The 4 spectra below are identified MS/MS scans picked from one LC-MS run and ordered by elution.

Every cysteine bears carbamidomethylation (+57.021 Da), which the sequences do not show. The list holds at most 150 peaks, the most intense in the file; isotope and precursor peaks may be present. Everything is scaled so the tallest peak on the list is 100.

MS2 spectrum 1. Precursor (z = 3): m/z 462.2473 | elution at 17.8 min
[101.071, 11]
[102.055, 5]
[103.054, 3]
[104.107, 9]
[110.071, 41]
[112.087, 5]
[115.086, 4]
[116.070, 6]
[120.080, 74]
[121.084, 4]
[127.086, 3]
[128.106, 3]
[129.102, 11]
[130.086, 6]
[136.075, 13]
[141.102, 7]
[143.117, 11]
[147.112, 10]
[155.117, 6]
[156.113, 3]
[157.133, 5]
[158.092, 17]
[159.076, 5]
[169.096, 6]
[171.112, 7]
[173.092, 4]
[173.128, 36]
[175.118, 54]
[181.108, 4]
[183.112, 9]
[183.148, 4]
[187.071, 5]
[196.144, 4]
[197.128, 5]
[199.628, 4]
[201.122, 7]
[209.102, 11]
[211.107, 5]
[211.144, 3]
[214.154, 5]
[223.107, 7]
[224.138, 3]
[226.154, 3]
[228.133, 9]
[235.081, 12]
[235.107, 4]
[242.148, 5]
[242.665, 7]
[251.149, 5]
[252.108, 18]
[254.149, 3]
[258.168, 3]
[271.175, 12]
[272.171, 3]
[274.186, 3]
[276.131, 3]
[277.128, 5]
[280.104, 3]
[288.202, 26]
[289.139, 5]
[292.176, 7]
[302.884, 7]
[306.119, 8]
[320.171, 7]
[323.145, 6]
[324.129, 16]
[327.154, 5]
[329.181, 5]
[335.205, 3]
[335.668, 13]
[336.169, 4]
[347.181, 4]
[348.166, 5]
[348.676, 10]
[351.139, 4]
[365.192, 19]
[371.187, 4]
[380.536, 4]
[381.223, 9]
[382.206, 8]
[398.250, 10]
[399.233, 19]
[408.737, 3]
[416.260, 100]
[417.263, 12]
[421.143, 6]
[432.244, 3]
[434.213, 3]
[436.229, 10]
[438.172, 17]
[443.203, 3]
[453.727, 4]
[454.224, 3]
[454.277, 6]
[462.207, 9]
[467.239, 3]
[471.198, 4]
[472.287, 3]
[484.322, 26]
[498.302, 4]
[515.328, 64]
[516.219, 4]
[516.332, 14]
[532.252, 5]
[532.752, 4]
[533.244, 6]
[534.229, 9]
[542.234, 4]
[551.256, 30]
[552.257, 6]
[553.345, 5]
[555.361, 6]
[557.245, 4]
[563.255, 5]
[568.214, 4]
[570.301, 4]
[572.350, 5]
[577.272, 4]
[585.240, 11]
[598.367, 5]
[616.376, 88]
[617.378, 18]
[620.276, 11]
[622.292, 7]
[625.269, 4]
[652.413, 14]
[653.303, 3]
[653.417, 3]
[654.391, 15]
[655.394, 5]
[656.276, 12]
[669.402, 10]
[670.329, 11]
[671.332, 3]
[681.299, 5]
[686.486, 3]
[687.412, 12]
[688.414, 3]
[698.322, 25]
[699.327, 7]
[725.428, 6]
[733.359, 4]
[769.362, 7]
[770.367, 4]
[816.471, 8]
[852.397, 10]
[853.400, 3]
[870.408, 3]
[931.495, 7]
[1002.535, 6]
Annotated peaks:
175.118  y1 +R
288.202  y2 +L
416.260  y3 +Q
515.328  y4 +V
258.168  y4²⁺
616.376  y5 +T
687.412  y6 +A
228.133  b2 +IN
365.192  b3 +H
436.229  b4 +A
551.256  b5 +D
276.131  b5²⁺
698.322  b6 +F
769.362  b7 +A
870.408  b8 +T
158.092  y1-NH3
271.175  y2-NH3
398.250  y3-H2O
399.233  y3-NH3
498.302  y4-NH3
598.367  y5-H2O
669.402  y6-H2O
335.205  y6-H2O²⁺
816.471  y7-H2O
408.737  y7-H2O²⁺
931.495  y8-H2O
1002.535  y9-H2O
570.301  y10-H2O²⁺
211.107  b2-NH3
347.181  b3-H2O
348.166  b3-NH3
533.244  b5-H2O
534.229  b5-NH3
681.299  b6-NH3
852.397  b8-H2O
670.329  a6
159.076  internal AD-CO
173.092  internal AT
173.128  internal TV-CO
181.108  internal HA-CO
183.112  internal TV-H2O
187.071  internal AD
201.122  internal TV
209.102  internal HA
214.154  internal QL-CO
242.148  internal QL
252.108  internal NH
323.145  internal NHA
324.129  internal HAD
329.181  internal TVQ
438.172  internal NHAD
471.198  internal HADF
101.071  Q immonium
110.071  H immonium
112.087  R-NH3 immonium
120.080  F immonium
121.084  F immonium M+1
417.263  y3 M+1
516.332  y4 M+1
552.257  b5 M+1
617.378  y5 M+1
671.332  a6 M+1
688.414  y6 M+1
699.327  b6 M+1
770.367  b7 M+1
853.400  b8-H2O M+1
Shortlist:
1. INHADFATVQLR - 99%

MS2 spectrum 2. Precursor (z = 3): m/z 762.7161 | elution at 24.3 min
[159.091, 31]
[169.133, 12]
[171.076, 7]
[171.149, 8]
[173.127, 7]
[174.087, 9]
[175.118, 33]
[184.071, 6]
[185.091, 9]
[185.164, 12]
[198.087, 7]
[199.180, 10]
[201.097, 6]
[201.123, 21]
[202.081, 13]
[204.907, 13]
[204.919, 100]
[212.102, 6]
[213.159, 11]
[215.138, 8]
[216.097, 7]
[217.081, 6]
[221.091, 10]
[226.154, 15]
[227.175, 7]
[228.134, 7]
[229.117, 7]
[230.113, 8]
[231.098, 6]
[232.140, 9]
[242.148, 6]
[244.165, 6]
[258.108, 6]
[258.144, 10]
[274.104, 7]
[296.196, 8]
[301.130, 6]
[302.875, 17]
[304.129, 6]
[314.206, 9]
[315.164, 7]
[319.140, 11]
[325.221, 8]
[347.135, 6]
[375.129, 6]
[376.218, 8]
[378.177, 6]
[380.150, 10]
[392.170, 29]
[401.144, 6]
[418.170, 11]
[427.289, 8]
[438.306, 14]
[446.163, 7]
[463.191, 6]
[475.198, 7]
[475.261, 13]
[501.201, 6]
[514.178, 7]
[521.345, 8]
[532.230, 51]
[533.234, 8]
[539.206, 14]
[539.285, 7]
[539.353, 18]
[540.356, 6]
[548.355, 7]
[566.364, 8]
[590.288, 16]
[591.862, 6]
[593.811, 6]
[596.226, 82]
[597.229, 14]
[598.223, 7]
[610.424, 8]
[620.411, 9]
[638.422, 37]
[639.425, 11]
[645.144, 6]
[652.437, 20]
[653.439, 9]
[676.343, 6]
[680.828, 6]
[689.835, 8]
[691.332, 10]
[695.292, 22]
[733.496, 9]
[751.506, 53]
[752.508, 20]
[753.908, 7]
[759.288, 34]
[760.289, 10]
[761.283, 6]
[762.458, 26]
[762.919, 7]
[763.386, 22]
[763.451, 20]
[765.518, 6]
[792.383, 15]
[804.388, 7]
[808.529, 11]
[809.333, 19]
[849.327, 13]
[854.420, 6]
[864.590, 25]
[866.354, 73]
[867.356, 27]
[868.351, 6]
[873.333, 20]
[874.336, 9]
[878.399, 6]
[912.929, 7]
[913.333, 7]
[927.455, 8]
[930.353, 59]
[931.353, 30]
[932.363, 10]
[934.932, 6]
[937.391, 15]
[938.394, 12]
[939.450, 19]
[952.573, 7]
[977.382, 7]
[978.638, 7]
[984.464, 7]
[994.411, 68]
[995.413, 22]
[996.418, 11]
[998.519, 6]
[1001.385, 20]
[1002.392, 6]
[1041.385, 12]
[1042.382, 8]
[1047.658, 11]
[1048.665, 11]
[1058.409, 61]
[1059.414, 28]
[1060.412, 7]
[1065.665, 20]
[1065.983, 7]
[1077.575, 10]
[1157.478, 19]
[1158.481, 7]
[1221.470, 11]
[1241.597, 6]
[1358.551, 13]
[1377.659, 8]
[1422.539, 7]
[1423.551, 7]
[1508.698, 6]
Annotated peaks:
175.118  y1 +R
232.140  y2 +G
392.170  y3 +C
539.206  y4 +M[+15.9949]
596.226  y5 +G
759.288  y6 +Y
380.150  y6²⁺
873.333  y7 +N
930.353  y8 +G
1001.385  y9 +A
501.201  y9²⁺
1058.409  y10 +G
1221.470  y11 +Y
1422.539  y14 +GGS
325.221  b3 +VPK
438.306  b4 +I
539.353  b5 +T
638.422  b6 +V
751.506  b7 +I
864.590  b8 +I
978.638  b10 +GG
1065.665  b11 +S
532.230  y5-CH4SO
695.292  y6-CH4SO
809.333  y7-CH4SO
866.354  y8-CH4SO
913.333  y8-NH3
937.391  y9-CH4SO
994.411  y10-CH4SO
1041.385  y10-NH3
1157.478  y11-CH4SO
1358.551  y14-CH4SO
521.345  b5-H2O
620.411  b6-H2O
733.496  b7-H2O
1047.658  b11-H2O
169.133  a2
610.424  a6
184.071  internal GGS-H2O
202.081  internal GGS
228.134  internal IGG
296.196  internal ITV-H2O
314.206  internal ITV
315.164  internal IGGS
427.289  internal ITVI
652.437  internal PKITVI
533.234  y5-CH4SO M+1
540.356  b5 M+1
597.229  y5 M+1
639.425  b6 M+1
653.439  internal PKITVI M+1
752.508  b7 M+1
760.289  y6 M+1
867.356  y8-CH4SO M+1
874.336  y7 M+1
931.353  y8 M+1
932.363  y8 M+2
938.394  y9-CH4SO M+1
995.413  y10-CH4SO M+1
996.418  y10-CH4SO M+2
1002.392  y9 M+1
1042.382  y10-NH3 M+1
1048.665  b11-H2O M+1
1059.414  y10 M+1
1060.412  y10 M+2
1158.481  y11-CH4SO M+1
1423.551  y14 M+1
Shortlist:
1. VPKITVIIGGSYGAGNYGM[+15.9949]CGR - 99%

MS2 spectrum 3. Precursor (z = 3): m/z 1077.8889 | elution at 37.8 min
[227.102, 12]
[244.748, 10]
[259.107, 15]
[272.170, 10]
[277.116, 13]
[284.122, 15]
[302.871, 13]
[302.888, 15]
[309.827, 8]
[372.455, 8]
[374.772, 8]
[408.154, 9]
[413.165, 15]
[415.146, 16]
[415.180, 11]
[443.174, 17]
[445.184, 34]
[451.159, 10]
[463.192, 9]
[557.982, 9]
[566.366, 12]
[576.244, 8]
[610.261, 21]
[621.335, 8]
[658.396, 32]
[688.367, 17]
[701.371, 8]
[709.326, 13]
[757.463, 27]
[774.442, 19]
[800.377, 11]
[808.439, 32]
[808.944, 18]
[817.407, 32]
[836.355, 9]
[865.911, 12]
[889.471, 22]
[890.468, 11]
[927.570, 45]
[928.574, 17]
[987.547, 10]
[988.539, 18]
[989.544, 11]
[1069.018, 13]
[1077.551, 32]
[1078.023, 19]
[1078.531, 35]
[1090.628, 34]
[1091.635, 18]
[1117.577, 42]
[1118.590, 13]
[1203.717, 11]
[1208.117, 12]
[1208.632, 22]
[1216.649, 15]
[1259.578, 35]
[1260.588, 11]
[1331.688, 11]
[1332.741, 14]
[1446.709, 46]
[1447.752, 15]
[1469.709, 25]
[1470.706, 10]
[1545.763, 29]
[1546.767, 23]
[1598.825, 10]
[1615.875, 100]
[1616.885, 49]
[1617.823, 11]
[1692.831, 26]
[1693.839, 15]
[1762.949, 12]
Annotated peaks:
658.396  y6
757.463  y7 +V
927.570  y9 +GI
1090.628  y10 +Y
1203.717  y11 +L
1615.875  y15
808.439  y15²⁺
1762.949  y16 +F
1208.117  y22²⁺
688.367  b6
817.407  b7 +E
1259.578  b11
1469.709  b13 +PL
800.377  b7-NH3
227.102  internal EP
284.122  internal PAD
413.165  internal PADE
443.174  internal EPSE
808.944  y15²⁺ M+1
928.574  y9 M+1
1091.635  y10 M+1
1260.588  b11 M+1
1470.706  b13 M+1
1616.885  y15 M+1
Shortlist:
1. KMDVTIEPSEEPLFPADELYGIVGANLKR - 90%

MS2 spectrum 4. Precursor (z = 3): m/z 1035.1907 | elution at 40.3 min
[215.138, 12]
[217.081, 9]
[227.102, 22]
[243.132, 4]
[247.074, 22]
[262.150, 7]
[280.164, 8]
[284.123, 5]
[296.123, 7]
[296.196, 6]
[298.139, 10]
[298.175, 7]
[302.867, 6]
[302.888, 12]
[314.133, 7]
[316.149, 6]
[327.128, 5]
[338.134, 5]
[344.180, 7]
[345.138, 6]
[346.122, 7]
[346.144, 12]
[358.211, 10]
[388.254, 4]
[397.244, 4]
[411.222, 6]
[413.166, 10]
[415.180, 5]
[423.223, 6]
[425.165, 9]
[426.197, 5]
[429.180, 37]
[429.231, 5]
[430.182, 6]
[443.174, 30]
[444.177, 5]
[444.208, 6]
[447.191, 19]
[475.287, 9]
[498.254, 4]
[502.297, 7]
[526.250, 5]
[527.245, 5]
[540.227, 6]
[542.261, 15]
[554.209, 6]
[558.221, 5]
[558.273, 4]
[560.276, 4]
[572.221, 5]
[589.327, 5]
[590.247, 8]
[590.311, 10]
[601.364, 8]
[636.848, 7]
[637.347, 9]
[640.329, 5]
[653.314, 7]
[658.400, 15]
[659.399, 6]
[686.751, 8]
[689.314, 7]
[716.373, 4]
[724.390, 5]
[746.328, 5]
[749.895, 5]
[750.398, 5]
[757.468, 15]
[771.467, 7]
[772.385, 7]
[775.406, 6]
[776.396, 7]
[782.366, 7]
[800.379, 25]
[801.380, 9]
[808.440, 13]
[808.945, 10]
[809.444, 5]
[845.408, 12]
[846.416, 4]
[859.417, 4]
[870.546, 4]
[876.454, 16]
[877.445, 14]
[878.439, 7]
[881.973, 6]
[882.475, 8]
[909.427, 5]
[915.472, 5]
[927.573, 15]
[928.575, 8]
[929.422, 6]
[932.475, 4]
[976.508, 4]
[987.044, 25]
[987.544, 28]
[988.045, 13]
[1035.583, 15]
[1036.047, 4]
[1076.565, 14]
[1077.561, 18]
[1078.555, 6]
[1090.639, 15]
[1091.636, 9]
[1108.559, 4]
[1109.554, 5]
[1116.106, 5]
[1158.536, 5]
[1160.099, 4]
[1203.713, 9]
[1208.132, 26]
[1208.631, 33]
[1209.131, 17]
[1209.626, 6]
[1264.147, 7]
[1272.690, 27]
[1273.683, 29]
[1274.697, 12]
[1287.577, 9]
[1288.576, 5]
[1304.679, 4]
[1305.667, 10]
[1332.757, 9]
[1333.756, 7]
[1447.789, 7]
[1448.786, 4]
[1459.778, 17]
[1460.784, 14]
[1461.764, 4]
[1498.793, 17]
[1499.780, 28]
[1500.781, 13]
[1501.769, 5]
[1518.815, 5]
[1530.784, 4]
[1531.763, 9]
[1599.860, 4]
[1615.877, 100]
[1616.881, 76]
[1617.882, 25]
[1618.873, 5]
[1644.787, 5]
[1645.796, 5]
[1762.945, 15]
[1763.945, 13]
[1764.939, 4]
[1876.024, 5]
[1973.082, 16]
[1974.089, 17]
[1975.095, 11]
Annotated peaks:
658.400  y6
757.468  y7 +V
870.546  y8 +I
927.573  y9 +G
1090.639  y10 +Y
1203.713  y11 +L
1332.757  y12 +E
1447.789  y13 +D
724.390  y13²⁺
1518.815  y14 +A
1615.877  y15 +P
808.440  y15²⁺
1762.945  y16 +F
881.973  y16²⁺
1876.024  y17 +L
1973.082  y18 +P
987.044  y18²⁺
1208.132  y22²⁺
247.074  b2 +MD
346.144  b3 +V
447.191  b4 +T
560.276  b5 +I
689.314  b6 +E
1264.147  y23-NH3²⁺
429.180  b4-H2O
542.261  b5-H2O
284.123  internal PAD
296.123  internal EPS-H2O
298.139  internal DVT-H2O
314.133  internal EPS
316.149  internal DVT
344.180  internal TIE
346.122  internal SEE
358.211  internal PLF
413.166  internal PADE
429.231  internal DVTI
443.174  internal EPSE
526.250  internal PADEL
540.227  internal PSEEP
653.314  internal PSEEPL
430.182  b4-H2O M+1
444.177  internal EPSE M+1
659.399  y6 M+1
808.945  y15²⁺ M+1
809.444  y15²⁺ M+2
882.475  y16²⁺ M+1
928.575  y9 M+1
987.544  y18²⁺ M+1
988.045  y18²⁺ M+2
1091.636  y10 M+1
1208.631  y22²⁺ M+1
1209.131  y22²⁺ M+2
1209.626  y22²⁺ M+3
1333.756  y12 M+1
1448.786  y13 M+1
1616.881  y15 M+1
1617.882  y15 M+2
1618.873  y15 M+3
1763.945  y16 M+1
1764.939  y16 M+2
1974.089  y18 M+1
1975.095  y18 M+2
Shortlist:
1. MDVTIEPSEEPLFPADELYGIVGANLKR - 99%

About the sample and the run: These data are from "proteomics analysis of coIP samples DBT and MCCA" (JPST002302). This one is from Mus musculus. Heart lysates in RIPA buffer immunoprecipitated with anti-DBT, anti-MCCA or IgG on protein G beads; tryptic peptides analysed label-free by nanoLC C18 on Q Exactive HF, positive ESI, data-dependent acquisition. Proteins were cut into peptides with trypsin. Acquired with HCD fragmentation.